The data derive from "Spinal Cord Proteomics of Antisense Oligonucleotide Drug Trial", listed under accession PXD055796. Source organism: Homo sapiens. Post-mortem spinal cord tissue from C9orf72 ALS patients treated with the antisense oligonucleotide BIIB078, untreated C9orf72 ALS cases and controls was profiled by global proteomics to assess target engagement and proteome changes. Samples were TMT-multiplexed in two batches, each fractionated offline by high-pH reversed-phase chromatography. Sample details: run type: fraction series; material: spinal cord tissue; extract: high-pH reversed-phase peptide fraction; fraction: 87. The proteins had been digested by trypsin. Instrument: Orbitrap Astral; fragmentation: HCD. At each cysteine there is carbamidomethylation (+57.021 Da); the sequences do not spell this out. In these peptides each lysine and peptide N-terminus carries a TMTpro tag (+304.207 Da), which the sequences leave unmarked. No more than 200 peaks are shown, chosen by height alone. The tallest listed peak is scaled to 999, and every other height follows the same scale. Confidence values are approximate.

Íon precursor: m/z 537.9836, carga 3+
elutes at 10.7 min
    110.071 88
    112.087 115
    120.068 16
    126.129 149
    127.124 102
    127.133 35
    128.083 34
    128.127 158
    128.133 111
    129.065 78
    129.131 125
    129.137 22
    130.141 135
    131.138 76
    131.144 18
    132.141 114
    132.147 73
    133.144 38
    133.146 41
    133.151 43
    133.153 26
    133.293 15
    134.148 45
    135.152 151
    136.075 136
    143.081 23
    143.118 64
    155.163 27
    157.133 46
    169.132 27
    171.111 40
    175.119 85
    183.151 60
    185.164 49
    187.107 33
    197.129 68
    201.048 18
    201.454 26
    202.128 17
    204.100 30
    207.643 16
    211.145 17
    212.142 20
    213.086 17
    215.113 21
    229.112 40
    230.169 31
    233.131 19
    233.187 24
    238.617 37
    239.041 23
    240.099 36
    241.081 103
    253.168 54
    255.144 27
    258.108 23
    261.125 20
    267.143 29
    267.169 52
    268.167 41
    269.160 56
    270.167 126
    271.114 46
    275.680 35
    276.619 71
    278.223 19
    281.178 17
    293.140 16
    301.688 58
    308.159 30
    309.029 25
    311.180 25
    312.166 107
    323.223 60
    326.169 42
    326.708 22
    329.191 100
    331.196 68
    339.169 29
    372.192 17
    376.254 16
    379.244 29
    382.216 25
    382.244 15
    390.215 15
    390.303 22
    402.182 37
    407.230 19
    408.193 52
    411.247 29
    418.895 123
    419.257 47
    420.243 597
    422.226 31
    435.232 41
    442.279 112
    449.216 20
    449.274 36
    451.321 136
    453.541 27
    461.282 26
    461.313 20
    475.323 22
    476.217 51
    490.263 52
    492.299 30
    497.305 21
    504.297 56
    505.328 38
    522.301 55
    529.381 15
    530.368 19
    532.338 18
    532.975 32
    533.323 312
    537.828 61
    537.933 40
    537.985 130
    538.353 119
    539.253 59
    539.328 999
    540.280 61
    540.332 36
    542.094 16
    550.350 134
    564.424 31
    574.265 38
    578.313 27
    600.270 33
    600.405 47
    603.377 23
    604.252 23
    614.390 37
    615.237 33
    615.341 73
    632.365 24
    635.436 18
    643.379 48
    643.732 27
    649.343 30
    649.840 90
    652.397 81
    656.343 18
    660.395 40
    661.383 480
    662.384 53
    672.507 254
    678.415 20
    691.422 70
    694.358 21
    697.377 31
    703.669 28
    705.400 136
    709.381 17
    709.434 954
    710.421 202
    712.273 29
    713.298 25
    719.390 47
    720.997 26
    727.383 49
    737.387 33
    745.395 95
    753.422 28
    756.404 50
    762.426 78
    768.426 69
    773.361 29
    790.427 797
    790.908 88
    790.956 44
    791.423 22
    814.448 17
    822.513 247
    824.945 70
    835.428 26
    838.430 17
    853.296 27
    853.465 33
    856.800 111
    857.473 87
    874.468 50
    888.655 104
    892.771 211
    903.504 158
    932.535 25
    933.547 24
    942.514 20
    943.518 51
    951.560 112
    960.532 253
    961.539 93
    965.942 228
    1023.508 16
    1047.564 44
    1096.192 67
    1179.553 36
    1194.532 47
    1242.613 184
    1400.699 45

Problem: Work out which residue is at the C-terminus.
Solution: R, arginine.

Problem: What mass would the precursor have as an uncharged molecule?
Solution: It is 1610.929 Da, since (m/z − 1.00728) × 3 gives that value.

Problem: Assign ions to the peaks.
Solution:
ion	m/z
Imm-R-NH3	112.087
reporter ion	126.129
reporter ion	127.124
reporter ion	127.133
reporter ion	128.127
reporter ion	128.133
reporter ion	129.131
reporter ion	129.137
reporter ion	130.141
reporter ion	131.138
reporter ion	131.144
reporter ion	132.141
reporter ion	132.147
reporter ion	133.144
reporter ion	133.146
reporter ion	133.151
reporter ion	133.153
reporter ion	134.148
reporter ion	135.152
int(IG-CO)	143.118
int(IG)	171.111
y1	175.119
int(IP-CO)	183.151
int(IP)	211.145
int(QE-H2O)	240.099
y2-NH3	255.144
int(QE)	258.108
int(GIP)	268.167
y5^2	270.167
y3-H2O	311.180
y3-NH3	312.166
y6^2	326.708
y3	329.191
b1	420.243
y4	442.279
a2	505.328
y5-NH3	522.301
b2	533.323
parent^3	537.985
b3-H2O	643.379
b3	661.383
b3+i	662.384
y7	709.434
a4	762.426
b4	790.427
y8	822.513
b5	903.504
a6	932.535
a6+i	933.547
b6-H2O	942.514
b6-NH3	943.518
y9	951.560
b6	960.532
b6+i	961.539

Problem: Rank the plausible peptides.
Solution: DLQEIGIPLGPR
Assignment confidence: 0.99